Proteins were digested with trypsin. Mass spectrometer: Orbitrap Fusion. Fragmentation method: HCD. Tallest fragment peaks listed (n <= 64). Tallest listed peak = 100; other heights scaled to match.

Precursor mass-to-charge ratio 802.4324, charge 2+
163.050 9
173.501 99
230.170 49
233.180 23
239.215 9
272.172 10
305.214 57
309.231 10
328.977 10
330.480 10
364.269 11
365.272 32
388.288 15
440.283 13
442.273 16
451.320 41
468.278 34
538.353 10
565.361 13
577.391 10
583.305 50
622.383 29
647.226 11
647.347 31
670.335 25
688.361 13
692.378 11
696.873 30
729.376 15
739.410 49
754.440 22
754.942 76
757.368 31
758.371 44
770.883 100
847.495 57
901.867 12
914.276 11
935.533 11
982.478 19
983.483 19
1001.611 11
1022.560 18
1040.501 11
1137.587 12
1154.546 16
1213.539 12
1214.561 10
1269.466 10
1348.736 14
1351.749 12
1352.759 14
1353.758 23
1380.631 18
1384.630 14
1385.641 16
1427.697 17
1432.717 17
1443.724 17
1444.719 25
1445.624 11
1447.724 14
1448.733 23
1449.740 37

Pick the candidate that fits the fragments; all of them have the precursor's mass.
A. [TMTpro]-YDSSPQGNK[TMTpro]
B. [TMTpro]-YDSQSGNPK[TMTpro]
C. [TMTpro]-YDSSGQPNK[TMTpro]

A, i.e. [TMTpro]-YDSSPQGNK[TMTpro].

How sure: very strong
Annotated peaks:
mz,ion
305.21,whole tag
440.28,a1
451.32,y1
468.28,b1
565.36,y2
583.31,b2
622.38,y3
670.34,b3
729.38,a4
757.37,b4
847.50,y5
982.48,b6
983.48,b6 M+1